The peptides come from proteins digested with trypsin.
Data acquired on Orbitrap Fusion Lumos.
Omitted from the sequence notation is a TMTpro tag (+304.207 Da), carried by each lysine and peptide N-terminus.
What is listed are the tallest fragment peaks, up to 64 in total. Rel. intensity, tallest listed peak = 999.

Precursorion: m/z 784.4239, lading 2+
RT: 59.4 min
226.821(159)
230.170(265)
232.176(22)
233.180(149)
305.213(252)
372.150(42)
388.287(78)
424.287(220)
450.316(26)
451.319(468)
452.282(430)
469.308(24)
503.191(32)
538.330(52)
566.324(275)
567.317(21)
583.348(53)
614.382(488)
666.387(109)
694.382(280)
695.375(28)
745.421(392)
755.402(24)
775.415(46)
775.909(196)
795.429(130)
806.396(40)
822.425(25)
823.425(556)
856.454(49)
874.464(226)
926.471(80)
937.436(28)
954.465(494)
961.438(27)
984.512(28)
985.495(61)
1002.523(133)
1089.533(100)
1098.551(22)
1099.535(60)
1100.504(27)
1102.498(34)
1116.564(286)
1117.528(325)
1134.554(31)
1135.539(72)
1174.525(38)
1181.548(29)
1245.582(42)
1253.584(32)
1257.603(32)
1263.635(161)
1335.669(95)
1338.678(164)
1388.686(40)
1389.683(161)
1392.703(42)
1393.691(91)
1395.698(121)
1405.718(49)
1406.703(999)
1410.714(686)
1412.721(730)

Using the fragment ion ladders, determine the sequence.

For precursor m/z 784.4239 and charge 2+: neutral mass 1566.833 Da.

Here is the y series, read from the C-terminus and starting from water plus a proton (19.018):
y1 451.319: +432.301 = K(+304.21)
y2 614.382: +163.063 = Y
y3 745.421: +131.039 = M
y4 874.464: +129.043 = E
y5 1002.523: +128.059 = Q
y6 1116.564: +114.041 = N
Intact peptide (MH+) less the final y ion: 451.28 = F with the terminal +304.21

b series read N-terminus first; origin at a proton (1.007):
b1 452.282: +451.275 = F with the terminal +304.21
b2 566.324: +114.042 = N
b3 694.382: +128.058 = Q
b4 823.425: +129.043 = E
b5 954.465: +131.040 = M
b6 1117.528: +163.063 = Y
The whole peptide (MH+ - H2O) lies 432.30 above the last b ion, matching K(+304.21)

Record: peptide FNQEMYK, matched; mass 1566.836 Da, calculated.

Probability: 99%
Annotation: 451.319 y1+, 614.382 y2+, 745.421 y3+, 874.464 y4+, 1002.523 y5+, 1116.564 y6+, 452.282 b1+, 566.324 b2+, 694.382 b3+, 823.425 b4+, 954.465 b5+, 1117.528 b6+, 856.454 y4-H2O+, 984.512 y5-H2O+, 985.495 y5-NH3+, 1098.551 y6-H2O+, 806.396 b4-NH3+, 937.436 b5-NH3+, 1100.504 b6-NH3+, 424.287 a1+, 538.330 a2+, 666.387 a3+, 795.429 a4+, 926.471 a5+, 1089.533 a6+, 775.415 prec-H2O++, 775.909 prec-NH3++, 372.150 int(NQE), 503.191 int(NQEM), 305.213 intact tag